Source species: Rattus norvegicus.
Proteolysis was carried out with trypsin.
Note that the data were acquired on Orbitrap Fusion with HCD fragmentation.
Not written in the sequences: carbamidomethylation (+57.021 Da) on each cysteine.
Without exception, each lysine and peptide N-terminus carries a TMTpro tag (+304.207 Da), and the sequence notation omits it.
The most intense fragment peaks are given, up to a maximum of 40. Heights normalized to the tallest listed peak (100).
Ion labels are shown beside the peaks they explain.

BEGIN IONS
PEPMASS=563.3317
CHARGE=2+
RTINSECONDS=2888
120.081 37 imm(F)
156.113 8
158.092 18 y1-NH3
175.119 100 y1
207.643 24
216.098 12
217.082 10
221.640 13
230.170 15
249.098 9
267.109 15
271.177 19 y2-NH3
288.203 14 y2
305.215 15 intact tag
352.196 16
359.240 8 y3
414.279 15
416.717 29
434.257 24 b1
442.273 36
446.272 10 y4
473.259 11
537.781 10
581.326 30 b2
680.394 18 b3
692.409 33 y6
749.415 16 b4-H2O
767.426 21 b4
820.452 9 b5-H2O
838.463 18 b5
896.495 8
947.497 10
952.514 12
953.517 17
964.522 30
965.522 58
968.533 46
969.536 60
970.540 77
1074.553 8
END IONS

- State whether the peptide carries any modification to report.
  None.

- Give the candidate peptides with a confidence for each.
  EFVSALR (prob. 99%)

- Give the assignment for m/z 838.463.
  Ion: b5. m/z: 838.463. Corresponds to the first 5 residues (EFVSA), charge 1+.

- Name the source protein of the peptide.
  Brefeldin A-inhibited guanine nucleotide-exchange protein 2 (Arfgef2, Q7TSU1), residues 728 to 734.

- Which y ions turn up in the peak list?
  y1, y2, y3, y4 and y6.